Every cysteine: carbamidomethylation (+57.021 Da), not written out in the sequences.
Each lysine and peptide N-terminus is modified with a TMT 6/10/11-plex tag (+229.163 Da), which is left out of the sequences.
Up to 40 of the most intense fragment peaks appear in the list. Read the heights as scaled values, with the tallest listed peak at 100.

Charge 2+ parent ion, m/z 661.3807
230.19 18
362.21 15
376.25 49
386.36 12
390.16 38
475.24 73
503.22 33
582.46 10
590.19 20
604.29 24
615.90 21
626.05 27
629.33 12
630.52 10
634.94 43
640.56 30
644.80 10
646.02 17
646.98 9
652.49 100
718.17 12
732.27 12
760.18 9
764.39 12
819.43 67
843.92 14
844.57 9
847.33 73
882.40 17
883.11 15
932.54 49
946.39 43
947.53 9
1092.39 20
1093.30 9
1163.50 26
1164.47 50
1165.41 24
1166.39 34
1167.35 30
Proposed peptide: CLSQEVK
Chance of being right: 99%
Monoisotopic mass: 1320.7477 Da
Mass error: -0.7 ppm
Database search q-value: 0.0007
Protein: Rab GTPase-binding effector protein 2 (Rabep2, Q91WG2)
Protein positions: 357-363
Taxon: Mus musculus
Fragment annotation: 362.21 (a1); 376.25 (y1); 390.16 (b1); 475.24 (y2 or a2); 503.22 (b2); 590.19 (b3); 604.29 (y3); 652.49 (precursor-18^2+); 718.17 (b4); 732.27 (y4); 819.43 (y5); 847.33 (b5); 932.54 (y6); 946.39 (b6); 947.53 (b6 M+1)

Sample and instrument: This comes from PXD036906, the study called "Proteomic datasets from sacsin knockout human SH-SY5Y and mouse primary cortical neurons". In terms of species, the sample is from Mus musculus. Digestion protease: trypsin. These are CID spectra. Fragment masses are of low resolution, good to about 0.5 m/z.